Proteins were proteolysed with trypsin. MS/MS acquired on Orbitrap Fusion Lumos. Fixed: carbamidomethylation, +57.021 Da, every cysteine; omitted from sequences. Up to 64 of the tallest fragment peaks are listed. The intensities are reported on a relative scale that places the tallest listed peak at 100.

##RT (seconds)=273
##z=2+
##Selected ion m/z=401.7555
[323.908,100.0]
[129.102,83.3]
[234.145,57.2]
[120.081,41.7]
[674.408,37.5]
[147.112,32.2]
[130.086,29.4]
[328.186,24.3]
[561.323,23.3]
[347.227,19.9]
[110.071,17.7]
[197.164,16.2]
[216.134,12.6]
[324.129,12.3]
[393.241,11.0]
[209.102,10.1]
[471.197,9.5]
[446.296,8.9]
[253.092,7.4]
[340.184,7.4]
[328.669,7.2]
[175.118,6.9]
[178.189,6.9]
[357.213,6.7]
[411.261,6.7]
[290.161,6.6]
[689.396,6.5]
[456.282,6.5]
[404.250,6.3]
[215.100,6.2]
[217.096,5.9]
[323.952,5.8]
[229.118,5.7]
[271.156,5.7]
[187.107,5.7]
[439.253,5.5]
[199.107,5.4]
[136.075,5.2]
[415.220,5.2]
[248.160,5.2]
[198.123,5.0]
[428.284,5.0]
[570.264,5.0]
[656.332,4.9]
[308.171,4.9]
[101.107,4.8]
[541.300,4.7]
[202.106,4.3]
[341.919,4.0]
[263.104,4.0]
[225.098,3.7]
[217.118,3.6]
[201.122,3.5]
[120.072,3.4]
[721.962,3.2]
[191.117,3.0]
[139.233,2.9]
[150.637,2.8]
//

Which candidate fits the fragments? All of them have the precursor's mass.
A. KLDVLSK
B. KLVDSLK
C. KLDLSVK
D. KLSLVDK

A fits best.

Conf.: 99%
Fragment ions: 147.112 -> y1, 234.145 -> y2, 347.227 -> y3, 446.296 -> y4, 561.323 -> y5, 674.408 -> y6, 357.213 -> b3, 456.282 -> b4, 129.102 -> y1-H2O, 130.086 -> y1-NH3, 216.134 -> y2-H2O, 217.118 -> y2-NH3, 428.284 -> y4-H2O, 340.184 -> b3-NH3, 439.253 -> b4-NH3, 101.107 -> a1, 393.241 -> p-NH3²⁺, 328.186 -> int. LDV, 415.220 -> int. DVLS